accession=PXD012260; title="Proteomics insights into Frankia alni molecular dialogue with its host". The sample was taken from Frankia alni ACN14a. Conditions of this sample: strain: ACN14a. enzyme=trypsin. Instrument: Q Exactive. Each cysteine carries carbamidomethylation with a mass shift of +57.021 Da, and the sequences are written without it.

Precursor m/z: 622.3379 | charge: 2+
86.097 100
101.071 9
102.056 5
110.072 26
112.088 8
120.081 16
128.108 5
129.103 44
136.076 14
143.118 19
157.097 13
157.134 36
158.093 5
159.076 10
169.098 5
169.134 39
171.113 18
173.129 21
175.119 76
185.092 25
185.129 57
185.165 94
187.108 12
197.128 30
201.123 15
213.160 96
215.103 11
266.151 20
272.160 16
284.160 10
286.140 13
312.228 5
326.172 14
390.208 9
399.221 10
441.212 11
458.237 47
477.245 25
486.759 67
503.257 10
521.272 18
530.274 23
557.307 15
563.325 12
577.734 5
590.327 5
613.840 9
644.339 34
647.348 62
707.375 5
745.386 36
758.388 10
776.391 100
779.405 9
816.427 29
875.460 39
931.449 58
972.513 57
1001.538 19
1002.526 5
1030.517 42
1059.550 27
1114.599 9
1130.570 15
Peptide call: IASPVEGLSQSR (prob. 0.99)
Calculated monoisotopic mass: 1242.6568 Da
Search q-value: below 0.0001
Protein match: Peptide deformylase (def, Q0RBP8)
Measured neutral mass: 1242.661 Da
Residues the ladder does not order: Q10-S11
Peak annotations:
86.097 100 L/I immonium
101.071 9 Q immonium
102.056 5 E immonium
110.072 26 unassigned
112.088 8 R-NH3 immonium
120.081 16 unassigned
128.108 5 unassigned
129.103 44 unassigned
136.076 14 unassigned
143.118 19 internal GL-CO
157.097 13 internal SP-CO
157.134 36 a2
158.093 5 y1-NH3
159.076 10 internal AS
169.098 5 unassigned
169.134 39 internal PV-CO
171.113 18 internal GL
173.129 21 internal LS-CO
175.119 76 y1
185.092 25 internal SP
185.129 57 b2
185.165 94 unassigned
187.108 12 unassigned
197.128 30 internal PV
201.123 15 internal LS
213.160 96 unassigned
215.103 11 unassigned
266.151 20 internal SPV-H2O
272.160 16 b3
284.160 10 internal SPV
286.140 13 internal VEG
312.228 5 unassigned
326.172 14 internal PVE
390.208 9 y3
399.221 10 internal VEGL
441.212 11 unassigned
458.237 47 unassigned
477.245 25 y4
486.759 67 y9(2+)
503.257 10 unassigned
521.272 18 y10-H2O(2+)
530.274 23 y10(2+)
557.307 15 unassigned
563.325 12 unassigned
577.734 5 unassigned
590.327 5 y5
613.840 9 unassigned
644.339 34 unassigned
647.348 62 y6
707.375 5 unassigned
745.386 36 unassigned
758.388 10 y7-H2O
776.391 100 y7
779.405 9 unassigned
816.427 29 unassigned
875.460 39 y8
931.449 58 unassigned
972.513 57 y9
1001.538 19 unassigned
1002.526 5 unassigned
1030.517 42 unassigned
1059.550 27 y10
1114.599 9 unassigned
1130.570 15 y11